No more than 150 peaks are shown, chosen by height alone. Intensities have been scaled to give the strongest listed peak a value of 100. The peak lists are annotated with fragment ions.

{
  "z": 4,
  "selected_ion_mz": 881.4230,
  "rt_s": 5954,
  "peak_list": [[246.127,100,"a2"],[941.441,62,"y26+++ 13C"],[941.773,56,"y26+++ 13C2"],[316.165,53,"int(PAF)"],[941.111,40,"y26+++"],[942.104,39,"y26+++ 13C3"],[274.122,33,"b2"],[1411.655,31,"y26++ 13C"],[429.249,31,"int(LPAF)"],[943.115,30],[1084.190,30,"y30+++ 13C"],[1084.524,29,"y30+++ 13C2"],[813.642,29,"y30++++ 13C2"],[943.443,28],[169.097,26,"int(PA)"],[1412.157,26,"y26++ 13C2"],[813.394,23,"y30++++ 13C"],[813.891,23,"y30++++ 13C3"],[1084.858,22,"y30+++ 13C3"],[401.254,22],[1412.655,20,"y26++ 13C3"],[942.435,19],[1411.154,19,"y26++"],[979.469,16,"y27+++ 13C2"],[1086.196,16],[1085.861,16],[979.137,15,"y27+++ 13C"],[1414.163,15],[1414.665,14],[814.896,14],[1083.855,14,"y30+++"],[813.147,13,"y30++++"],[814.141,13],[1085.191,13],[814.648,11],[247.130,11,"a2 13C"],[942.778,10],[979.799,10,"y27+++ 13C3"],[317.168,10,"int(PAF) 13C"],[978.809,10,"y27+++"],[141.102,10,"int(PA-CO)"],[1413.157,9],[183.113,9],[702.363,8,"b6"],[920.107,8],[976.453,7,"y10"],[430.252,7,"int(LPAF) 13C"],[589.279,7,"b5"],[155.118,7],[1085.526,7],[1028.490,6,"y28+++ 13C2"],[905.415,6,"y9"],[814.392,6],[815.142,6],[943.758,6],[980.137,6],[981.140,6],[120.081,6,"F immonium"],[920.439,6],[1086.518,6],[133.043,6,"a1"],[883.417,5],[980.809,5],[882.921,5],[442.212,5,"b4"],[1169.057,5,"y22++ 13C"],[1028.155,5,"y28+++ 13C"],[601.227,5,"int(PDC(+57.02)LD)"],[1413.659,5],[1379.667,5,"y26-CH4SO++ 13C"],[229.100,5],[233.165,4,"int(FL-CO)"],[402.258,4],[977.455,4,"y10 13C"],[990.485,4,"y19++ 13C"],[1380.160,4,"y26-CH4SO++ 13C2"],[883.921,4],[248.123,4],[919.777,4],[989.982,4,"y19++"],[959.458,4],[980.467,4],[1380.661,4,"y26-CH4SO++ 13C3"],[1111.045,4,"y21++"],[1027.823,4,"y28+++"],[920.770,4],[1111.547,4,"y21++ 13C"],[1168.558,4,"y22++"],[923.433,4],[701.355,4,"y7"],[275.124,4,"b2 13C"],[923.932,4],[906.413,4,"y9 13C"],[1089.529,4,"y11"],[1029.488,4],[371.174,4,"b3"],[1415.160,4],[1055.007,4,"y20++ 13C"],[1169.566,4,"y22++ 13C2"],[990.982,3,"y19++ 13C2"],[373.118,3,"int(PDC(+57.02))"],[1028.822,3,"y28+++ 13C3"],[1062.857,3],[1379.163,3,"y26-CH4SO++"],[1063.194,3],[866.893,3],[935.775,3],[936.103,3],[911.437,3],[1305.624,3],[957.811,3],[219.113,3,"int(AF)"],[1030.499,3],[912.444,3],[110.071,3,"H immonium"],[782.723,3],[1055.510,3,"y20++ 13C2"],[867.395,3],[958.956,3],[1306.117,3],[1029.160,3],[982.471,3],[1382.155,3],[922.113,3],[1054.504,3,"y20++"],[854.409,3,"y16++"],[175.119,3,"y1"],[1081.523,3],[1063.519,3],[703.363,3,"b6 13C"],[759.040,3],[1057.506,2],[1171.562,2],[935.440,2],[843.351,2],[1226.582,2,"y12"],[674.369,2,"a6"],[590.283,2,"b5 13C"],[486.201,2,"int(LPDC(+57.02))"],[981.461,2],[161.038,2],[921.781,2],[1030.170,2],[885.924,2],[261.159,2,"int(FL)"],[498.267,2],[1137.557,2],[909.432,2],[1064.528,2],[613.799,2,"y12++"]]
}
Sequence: C(+57.02)LPAFLPDC(+57.02)LDLETLGHC(+57.02)LAHLAGM(+15.99)GGSPVER (99%)
PTMs: carbamidomethylation on C1, carbamidomethylation on C9, carbamidomethylation on C18 and oxidation on M25
Precursor mass error: +1.8 ppm
Intensity explained: 68%
Source protein: E3 ubiquitin-protein ligase RNF213 (RNF213, Q63HN8)
Position in protein: 1788-1819
Taxon: Homo sapiens
Neutral mass: 3521.663 Da
Order not shown by the fragments: C1-L2, P7-L10, T14-G16, H17-A20, G24-M25, G26-E31

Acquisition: The sample material stems from Homo sapiens. Conditions of this sample: strain: Jurkat; extract: K-GG peptide immunoprecipitation; method: SILAC triple labelling (light/medium/heavy), basic reversed-phase fractionation; fraction: basic reversed-phase fraction 3. Enzyme: trypsin. Method used for fragmentation: HCD.